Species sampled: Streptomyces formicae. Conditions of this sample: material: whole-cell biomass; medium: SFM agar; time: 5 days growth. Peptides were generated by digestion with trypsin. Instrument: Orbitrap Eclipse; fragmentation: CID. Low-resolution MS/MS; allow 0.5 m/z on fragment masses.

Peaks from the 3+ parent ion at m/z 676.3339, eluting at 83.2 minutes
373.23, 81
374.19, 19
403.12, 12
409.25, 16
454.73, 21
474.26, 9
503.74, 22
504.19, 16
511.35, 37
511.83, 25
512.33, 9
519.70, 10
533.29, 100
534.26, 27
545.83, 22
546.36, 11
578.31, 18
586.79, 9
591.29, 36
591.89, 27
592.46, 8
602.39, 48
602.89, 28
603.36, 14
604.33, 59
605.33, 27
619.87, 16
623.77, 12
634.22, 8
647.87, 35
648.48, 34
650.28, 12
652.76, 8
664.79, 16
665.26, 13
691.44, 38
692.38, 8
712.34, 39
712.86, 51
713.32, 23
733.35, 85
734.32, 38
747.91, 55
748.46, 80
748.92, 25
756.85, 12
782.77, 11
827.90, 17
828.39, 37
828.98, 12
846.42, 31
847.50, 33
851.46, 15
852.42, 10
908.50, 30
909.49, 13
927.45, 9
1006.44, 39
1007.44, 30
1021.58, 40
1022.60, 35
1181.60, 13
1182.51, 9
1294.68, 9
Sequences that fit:
* [TMTpro]-C[Carbamidomethyl]ILC[Carbamidomethyl]GLC[Carbamidomethyl]IEAC[Carbamidomethyl]PTR - 99%
Modified residues: a TMTpro tag on the N-terminus, carbamidomethylation on C1, carbamidomethylation on C4, carbamidomethylation on C7 and carbamidomethylation on C11; Calculated monoisotopic mass: 2025.9793 Da; Precursor error: +0.3 ppm; Bond coverage: 10 of 13; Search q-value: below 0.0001; Protein: NADH-quinone oxidoreductase subunit I (nuoI, A0A291QE48); Species: Streptomyces formicae; Measured neutral mass: 2025.980 Da; Residues the ladder does not order: C1-I2, P12-R14
Annotated peaks:
373.23, 81 = y3
374.19, 19 = y3 M+1
403.12, 12 = none
409.25, 16 = none
454.73, 21 = none
474.26, 9 = none
503.74, 22 = y8^2
504.19, 16 = none
511.35, 37 = none
511.83, 25 = none
512.33, 9 = none
519.70, 10 = none
533.29, 100 = y4
534.26, 27 = y4 M+1
545.83, 22 = none
546.36, 11 = none
578.31, 18 = b2
586.79, 9 = none
591.29, 36 = b7^2
591.89, 27 = none
592.46, 8 = none
602.39, 48 = none
602.89, 28 = none
603.36, 14 = none
604.33, 59 = y5
605.33, 27 = y5 M+1
619.87, 16 = none
623.77, 12 = none
634.22, 8 = none
647.87, 35 = b8^2
648.48, 34 = none
650.28, 12 = none
652.76, 8 = none
664.79, 16 = none
665.26, 13 = none
691.44, 38 = b3
692.38, 8 = b3 M+1
712.34, 39 = b9^2
712.86, 51 = none
713.32, 23 = none
733.35, 85 = y6
734.32, 38 = y6 M+1
747.91, 55 = b10^2
748.46, 80 = none
748.92, 25 = none
756.85, 12 = none
782.77, 11 = none
827.90, 17 = none
828.39, 37 = b11^2
828.98, 12 = none
846.42, 31 = y7
847.50, 33 = none
851.46, 15 = b4
852.42, 10 = b4 M+1
908.50, 30 = b5
909.49, 13 = b5 M+1
927.45, 9 = none
1006.44, 39 = y8
1007.44, 30 = y8 M+1
1021.58, 40 = b6
1022.60, 35 = none
1181.60, 13 = b7
1182.51, 9 = b7 M+1
1294.68, 9 = b8